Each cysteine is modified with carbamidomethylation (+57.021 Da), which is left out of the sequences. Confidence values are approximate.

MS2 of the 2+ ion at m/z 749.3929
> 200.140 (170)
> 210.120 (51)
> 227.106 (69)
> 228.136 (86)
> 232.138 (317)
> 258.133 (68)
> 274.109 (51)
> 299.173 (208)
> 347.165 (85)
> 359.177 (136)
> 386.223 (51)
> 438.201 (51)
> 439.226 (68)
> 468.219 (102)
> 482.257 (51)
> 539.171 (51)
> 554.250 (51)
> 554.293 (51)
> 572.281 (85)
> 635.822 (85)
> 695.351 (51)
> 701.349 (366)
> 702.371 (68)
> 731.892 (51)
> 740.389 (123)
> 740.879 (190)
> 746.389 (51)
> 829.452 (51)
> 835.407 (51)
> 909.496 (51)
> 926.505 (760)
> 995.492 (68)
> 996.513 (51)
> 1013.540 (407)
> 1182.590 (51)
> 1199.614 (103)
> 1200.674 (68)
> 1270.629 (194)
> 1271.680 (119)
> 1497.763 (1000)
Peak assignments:
mz,ion
232.138,y2
347.165,y3
701.349,y7
829.452,y8
926.505,y9
1013.540,y10
1199.614,y11
1270.629,y12
635.822,y12(2+)
228.136,b2
299.173,b3
572.281,b5
909.496,y9-NH3
996.513,y10-NH3
1182.590,y11-NH3
210.120,b2-H2O
468.219,b4-NH3
439.226,b8-NH3(2+)
482.257,b9-H2O(2+)
200.140,a2
740.389,precursor-H2O(2+)
740.879,precursor-NH3(2+)
Proposed peptide: QVAWSPKPSVADGR
How sure: very high
Other candidates: none
Mass error: -1.6 ppm
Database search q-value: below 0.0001
Measured neutral mass: 1496.771 Da

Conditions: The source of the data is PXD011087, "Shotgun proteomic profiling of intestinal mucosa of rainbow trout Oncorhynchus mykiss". Source organism: Oncorhynchus mykiss. Experimental condition: material: posterior intestinal mucosa; treatment: mock exposure (sterile tryptic soya broth); time: 3 days post exposure; extract: FASP tryptic digest. Cleavage enzyme: trypsin. The experiment used TripleTOF 5600 as its mass spectrometer.